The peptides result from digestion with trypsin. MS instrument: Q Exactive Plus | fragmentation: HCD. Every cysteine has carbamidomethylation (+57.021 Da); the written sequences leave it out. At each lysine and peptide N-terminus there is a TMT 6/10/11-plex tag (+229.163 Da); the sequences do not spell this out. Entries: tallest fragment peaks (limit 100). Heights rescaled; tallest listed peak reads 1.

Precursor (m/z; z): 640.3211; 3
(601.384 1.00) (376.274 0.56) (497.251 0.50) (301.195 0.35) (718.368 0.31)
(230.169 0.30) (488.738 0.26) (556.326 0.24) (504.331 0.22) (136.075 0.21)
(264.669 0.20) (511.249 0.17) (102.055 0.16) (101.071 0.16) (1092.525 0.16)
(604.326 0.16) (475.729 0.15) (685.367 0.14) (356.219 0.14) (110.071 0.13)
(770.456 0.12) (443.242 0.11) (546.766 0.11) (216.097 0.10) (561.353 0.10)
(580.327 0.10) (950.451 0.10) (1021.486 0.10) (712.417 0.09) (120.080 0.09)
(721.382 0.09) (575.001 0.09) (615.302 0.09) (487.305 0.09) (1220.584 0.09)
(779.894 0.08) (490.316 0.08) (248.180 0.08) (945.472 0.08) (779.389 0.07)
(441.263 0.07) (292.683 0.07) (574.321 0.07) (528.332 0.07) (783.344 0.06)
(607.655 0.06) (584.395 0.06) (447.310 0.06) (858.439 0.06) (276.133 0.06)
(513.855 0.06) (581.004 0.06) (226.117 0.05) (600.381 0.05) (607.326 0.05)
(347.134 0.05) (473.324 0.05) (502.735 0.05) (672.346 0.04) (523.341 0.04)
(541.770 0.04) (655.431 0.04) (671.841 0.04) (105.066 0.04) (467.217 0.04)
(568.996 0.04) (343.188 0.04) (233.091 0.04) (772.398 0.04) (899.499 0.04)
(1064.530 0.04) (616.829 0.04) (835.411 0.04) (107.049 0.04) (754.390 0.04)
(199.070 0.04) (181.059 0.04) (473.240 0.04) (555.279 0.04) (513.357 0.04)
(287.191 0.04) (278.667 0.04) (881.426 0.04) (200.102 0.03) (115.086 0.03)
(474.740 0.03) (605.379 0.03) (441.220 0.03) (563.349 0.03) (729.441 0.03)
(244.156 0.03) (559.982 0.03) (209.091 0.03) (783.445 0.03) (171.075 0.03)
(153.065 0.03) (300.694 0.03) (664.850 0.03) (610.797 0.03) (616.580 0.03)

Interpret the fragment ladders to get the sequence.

Converting the precursor at m/z 640.3211 (3+) to neutral mass gives 1917.941 Da.

y ladder, starting at 19.018 for water plus a proton, read from the C-terminus:
y1 376.274: +357.256 = K(+229.16)
y2 504.331: +128.057 = Q
y3 601.384: +97.053 = P
y4 729.441: +128.057 = Q
Subtracting the last y ion from MH+: 1189.51 = a gap of unknown composition

b series, N-terminal residue first, counted from a proton (1.007):
b1 287.191: +286.184 = G with the terminal +229.16
b3 441.263: +154.072 = a gap that could be G + P
b4 604.326: +163.063 = Y
b5 718.368: +114.042 = N
b6 881.426: +163.058 = Y

The complement of y 729.441 lies 309.09 from b 881.426: a gap of unknown composition

Reading, N- to C-terminus: G(154.072 Da)YNY(309.09 Da)QPQK (unresolved stretches are given as masses).

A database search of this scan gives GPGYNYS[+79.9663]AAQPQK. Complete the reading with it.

PG weighs 154.074, for the gap of 154.072.
S[+79.9663]AA weighs 309.073, for the gap of 309.09.
Total: 1917.939 Da calculated, 1917.941 Da from the precursor.

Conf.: 99%
Ions assigned: 601.384 -> y3, 376.274 -> y1, 301.195 -> y3(2+), 718.368 -> b5, 230.169 -> whole tag, 504.331 -> y2, 136.075 -> imm(Y), 511.249 -> y7-NH3(2+), 101.071 -> imm(Q), 1092.525 -> b9-H3PO4, 604.326 -> b4, 950.451 -> b7-H3PO4, 1021.486 -> b8-H3PO4, 712.417 -> y4-NH3, 487.305 -> y2-NH3, 1220.584 -> b10-H3PO4, 441.263 -> b3, 292.683 -> y3-NH3(2+), 607.655 -> p-H3PO4(3+), 287.191 -> b1, 881.426 -> b6, 729.441 -> y4, 244.156 -> y2-NH3(2+), 783.445 -> y5-NH3